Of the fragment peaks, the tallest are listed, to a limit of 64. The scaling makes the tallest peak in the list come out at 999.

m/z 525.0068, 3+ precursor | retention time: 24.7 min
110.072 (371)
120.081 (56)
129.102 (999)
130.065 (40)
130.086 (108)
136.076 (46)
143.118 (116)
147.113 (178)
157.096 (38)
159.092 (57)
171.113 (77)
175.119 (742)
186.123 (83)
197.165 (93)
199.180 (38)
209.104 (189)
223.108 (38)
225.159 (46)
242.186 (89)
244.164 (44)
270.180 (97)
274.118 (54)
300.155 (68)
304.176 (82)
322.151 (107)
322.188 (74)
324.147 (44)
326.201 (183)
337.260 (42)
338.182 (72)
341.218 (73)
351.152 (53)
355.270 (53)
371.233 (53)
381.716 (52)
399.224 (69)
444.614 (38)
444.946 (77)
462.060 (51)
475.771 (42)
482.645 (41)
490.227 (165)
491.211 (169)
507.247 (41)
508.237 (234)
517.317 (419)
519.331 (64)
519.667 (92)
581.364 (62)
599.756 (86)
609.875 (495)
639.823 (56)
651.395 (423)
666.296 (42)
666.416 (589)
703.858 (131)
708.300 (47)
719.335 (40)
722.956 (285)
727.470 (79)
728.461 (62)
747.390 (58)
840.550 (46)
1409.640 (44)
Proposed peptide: KLIGKPLQPARPVR
Est. probability: 0.99
Precursor error: -0.1 ppm | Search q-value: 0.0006 | Taxon: Homo sapiens | Order taken from the database: P6-R11, P12-V13
Matched peaks: 175.12 = y1, 186.12 = y3++, 517.32 = y9++, 581.36 = y10++, 609.88 = y11++, 666.42 = y12++, 444.61 = y12+++, 722.96 = y13++, 242.19 = b2, 355.27 = b3, 225.16 = b2-NH3, 337.26 = b3-H2O, 519.33 = precursor-NH3+++, 519.67 = precursor-NH3+++ M+1

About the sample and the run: Source species: Homo sapiens. Sample details: strain: HEK293; material: cell lysate; extract: GFP-Trap affinity pull-down. Protein cleavage by trypsin. How were the spectra acquired? On Q Exactive HF-X, using HCD.